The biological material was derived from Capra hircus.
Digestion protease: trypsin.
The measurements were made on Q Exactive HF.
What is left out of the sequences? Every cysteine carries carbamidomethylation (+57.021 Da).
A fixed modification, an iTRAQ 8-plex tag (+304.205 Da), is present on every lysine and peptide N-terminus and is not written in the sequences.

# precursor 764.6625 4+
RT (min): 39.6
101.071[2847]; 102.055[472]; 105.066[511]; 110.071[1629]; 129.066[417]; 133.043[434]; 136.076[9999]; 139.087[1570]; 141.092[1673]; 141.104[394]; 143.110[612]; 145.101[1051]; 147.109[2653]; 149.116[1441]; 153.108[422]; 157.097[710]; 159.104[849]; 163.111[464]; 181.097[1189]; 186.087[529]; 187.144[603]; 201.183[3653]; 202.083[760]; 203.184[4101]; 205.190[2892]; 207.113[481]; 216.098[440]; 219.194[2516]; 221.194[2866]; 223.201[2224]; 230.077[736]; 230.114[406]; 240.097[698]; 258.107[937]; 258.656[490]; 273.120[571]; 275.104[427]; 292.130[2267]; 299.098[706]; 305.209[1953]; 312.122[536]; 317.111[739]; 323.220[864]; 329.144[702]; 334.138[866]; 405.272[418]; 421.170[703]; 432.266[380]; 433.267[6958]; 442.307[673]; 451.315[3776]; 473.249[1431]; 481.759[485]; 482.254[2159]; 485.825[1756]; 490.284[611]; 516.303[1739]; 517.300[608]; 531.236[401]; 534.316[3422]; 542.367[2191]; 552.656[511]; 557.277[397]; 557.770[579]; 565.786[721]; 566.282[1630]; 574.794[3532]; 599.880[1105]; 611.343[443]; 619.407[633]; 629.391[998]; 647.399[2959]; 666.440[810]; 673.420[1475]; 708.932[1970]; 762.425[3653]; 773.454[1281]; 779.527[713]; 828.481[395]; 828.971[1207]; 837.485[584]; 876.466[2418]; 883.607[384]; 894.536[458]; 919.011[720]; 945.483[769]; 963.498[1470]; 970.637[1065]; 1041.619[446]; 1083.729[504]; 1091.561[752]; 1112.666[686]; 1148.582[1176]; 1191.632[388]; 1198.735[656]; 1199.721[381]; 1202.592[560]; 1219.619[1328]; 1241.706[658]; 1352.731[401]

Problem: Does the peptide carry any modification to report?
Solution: No.

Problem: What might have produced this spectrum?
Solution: QTIDNSQGAYQEAFDISKK - 0.99

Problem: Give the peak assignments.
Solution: {"y1": 451.315, "y2": 883.607, "y2++": 442.307, "y3": 970.637, "y3++": 485.825, "y4": 1083.729, "y4++": 542.367, "y5++": 599.880, "y6++": 673.420, "y7++": 708.932, "y8++": 773.454, "y9++": 837.485, "y10++": 919.011, "b1": 433.267, "b2": 534.316, "b3": 647.399, "b4": 762.425, "b5": 876.466, "b6": 963.498, "b7": 1091.561, "b8": 1148.582, "b9": 1219.619, "y9-H2O++": 828.481, "y9-NH3++": 828.971, "b2-H2O": 516.303, "b3-H2O": 629.391, "b6-H2O": 945.483, "b9-NH3": 1202.592, "a1": 405.272, "a3": 619.407, "internal-GA": 129.066, "internal-QG": 186.087, "internal-SQ": 216.098, "internal-DN": 230.077, "internal-QE-CO": 230.114, "internal-QE-H2O": 240.097, "internal-QE": 258.107, "internal-SQG": 273.120, "internal-YQ": 292.130, "internal-QEA": 329.144, "internal-AFD": 334.138, "internal-YQE": 421.170, "imm Q": 101.071, "imm E": 102.055, "imm Y": 136.076, "cleaved tag": 305.209}

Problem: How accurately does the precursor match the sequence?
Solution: Error in ppm: -5.9 (calculated m/z 764.6670).

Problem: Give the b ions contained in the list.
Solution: b1, b2, b3, b4, b5, b6, b7, b8 and b9.